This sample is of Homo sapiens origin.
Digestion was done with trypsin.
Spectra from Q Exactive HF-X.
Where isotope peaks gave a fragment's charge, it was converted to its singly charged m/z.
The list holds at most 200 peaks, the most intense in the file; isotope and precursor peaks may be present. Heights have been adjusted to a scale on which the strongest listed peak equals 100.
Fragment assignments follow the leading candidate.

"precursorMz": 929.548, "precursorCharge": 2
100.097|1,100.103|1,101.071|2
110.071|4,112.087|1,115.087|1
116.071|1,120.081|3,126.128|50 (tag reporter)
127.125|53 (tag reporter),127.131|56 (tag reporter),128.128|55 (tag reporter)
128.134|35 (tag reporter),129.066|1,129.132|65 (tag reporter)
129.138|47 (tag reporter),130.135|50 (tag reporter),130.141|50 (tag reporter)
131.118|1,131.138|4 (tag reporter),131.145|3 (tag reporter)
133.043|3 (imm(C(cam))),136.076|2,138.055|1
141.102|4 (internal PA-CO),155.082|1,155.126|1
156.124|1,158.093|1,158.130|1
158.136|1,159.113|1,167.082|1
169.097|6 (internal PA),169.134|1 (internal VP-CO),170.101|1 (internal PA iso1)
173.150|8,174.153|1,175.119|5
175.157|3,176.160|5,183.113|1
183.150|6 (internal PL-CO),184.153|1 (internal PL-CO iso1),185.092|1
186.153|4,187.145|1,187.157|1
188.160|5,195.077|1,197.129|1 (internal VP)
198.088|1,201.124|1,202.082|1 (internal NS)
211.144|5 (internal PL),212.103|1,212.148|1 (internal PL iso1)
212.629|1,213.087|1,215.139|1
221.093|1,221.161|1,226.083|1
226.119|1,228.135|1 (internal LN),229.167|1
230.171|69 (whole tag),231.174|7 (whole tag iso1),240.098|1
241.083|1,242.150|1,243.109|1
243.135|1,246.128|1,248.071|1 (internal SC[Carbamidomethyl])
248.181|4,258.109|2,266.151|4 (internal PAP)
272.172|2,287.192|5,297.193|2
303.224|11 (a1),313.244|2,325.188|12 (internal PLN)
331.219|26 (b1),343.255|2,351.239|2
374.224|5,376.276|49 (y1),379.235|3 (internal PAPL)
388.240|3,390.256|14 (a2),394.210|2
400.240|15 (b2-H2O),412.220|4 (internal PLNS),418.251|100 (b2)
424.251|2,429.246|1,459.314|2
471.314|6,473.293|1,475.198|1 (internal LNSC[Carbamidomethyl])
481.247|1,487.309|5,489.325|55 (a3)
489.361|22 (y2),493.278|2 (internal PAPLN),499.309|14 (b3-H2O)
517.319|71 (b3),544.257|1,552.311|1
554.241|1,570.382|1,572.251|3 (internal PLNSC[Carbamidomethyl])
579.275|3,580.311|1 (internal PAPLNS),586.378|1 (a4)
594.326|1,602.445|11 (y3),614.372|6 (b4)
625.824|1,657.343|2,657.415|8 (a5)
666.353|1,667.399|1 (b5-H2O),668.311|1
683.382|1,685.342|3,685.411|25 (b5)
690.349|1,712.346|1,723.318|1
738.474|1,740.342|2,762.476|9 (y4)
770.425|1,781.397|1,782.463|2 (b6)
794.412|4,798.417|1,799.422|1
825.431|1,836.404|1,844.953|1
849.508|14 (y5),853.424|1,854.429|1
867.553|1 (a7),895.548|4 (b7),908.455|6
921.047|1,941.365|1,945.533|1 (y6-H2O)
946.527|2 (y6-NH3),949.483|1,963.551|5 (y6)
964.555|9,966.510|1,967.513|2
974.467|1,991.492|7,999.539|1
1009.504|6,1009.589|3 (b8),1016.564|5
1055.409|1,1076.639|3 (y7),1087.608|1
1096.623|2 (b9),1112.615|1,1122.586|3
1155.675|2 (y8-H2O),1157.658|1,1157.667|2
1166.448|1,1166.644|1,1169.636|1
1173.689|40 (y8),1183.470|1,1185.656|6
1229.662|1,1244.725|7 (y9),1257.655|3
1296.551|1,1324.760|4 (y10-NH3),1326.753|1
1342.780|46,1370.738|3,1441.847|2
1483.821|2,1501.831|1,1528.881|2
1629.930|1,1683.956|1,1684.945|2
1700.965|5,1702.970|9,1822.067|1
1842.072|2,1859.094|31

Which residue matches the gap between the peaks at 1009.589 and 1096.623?
A difference of 87.034 is observed; it matches serine (S), residue mass 87.032.

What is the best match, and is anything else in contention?
[TMT6plex]-TSVPAPLNSC[Carbamidomethyl]LLK[TMT6plex]
Posterior probability: 99%

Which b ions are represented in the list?
b1, b2, b3, b4, b5, b6, b7, b8 and b9.